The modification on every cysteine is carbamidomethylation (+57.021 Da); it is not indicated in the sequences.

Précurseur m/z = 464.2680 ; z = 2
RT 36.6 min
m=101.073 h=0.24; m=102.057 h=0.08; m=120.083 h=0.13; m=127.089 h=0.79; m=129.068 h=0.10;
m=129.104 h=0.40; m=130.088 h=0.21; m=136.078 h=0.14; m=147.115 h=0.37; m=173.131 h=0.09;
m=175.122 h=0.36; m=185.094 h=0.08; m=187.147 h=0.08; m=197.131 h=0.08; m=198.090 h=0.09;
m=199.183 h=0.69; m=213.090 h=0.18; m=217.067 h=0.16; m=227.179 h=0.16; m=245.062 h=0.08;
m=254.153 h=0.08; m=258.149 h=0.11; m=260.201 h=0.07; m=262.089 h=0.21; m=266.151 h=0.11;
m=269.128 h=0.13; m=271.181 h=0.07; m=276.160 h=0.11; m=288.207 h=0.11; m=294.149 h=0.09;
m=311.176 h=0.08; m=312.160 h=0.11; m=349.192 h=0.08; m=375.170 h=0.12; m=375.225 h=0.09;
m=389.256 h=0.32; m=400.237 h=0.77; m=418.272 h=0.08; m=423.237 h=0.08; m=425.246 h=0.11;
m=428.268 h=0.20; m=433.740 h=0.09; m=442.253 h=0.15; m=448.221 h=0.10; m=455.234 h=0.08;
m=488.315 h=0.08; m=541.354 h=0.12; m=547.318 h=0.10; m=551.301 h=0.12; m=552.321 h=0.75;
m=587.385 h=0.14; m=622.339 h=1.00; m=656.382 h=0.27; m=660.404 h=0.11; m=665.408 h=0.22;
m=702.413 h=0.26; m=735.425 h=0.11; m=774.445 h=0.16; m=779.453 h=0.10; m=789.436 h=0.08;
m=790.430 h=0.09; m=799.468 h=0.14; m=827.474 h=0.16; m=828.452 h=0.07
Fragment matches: {"y1": 147.115, "y2": 276.160, "y3": 375.225, "y4": 488.315, "y5": 587.385, "y6": 702.413, "y7": 799.468, "y7++": 400.237, "b2": 129.068, "y1-H2O": 129.104, "y1-NH3": 130.088, "y2-H2O": 258.149, "a2": 101.073, "int. PDV": 312.160, "int. PDVL": 425.246, "imm(E)": 102.057}
Proposed sequence: GAPDVLVEK
ID confidence: firm
Alternatives: -
Modified residues: none
Formula: C41H70N10O14
Share of listed intensity explained: 27%
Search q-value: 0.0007
Residues whose order the peaks leave open: G1-A2
Looks chimeric with: M(ox)NIYTIR/2 at m/z 463.75, with y1 175.122, b2 262.089, y2 288.207, y3 389.256, y4 552.321, y5 665.408, y6 779.453

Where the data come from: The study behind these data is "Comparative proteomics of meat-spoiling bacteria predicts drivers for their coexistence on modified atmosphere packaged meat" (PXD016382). The sample: material: bacterial cells; medium: meat simulation medium; time: exponential growth phase. The protein sample was treated with trypsin for digestion. Instrument and fragmentation method: Q Exactive HF-X, HCD.